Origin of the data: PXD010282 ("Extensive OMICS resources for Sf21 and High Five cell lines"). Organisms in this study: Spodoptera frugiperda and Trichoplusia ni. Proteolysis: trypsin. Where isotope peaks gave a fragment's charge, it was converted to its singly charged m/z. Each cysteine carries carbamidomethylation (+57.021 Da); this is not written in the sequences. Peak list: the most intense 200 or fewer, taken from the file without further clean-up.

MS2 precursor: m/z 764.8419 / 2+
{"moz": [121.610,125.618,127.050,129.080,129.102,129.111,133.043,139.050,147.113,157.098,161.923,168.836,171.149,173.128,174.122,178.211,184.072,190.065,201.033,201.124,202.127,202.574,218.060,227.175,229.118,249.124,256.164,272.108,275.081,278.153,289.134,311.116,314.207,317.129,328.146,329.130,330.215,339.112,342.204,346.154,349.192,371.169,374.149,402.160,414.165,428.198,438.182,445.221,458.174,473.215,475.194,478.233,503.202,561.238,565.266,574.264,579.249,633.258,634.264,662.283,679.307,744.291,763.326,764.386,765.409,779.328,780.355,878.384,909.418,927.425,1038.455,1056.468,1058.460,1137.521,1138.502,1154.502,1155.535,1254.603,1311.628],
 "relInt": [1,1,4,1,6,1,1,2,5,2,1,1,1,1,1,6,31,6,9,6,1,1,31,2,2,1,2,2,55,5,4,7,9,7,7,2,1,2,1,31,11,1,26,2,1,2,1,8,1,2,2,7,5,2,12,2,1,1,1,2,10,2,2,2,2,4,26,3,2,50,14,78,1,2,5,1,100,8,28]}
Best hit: GCGVVEFTNSEAMK
ID confidence: very strong
Elemental formula: C63H101N17O23S2; Mass error: -0.3 ppm; Share of listed intensity explained: 80%; Bonds covered: 12 of 13; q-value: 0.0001
Annotation: 129.10 y1-H2O; 133.04 C(cam) immonium; 147.11 y1; 157.10 int. GV; 190.07 a2; 201.12 int. VE-CO; 202.13 int. VE-CO M+1; 218.06 b2; 229.12 int. VE; 249.12 int. FT; 256.16 int. GVV; 275.08 b3; 278.15 y2; 317.13 int. CGV; 346.15 a4; 349.19 y3; 374.15 b4; 402.16 int. NSEA; 445.22 a5; 473.22 b5; 478.23 y4; 565.27 y5; 662.28 y6-NH3; 679.31 y6; 780.36 y7; 909.42 y8-H2O; 927.43 y8; 1038.46 y9-H2O; 1056.47 y9; 1137.52 y10-H2O; 1138.50 y10-NH3; 1155.54 y10; 1254.60 y11; 1311.63 y12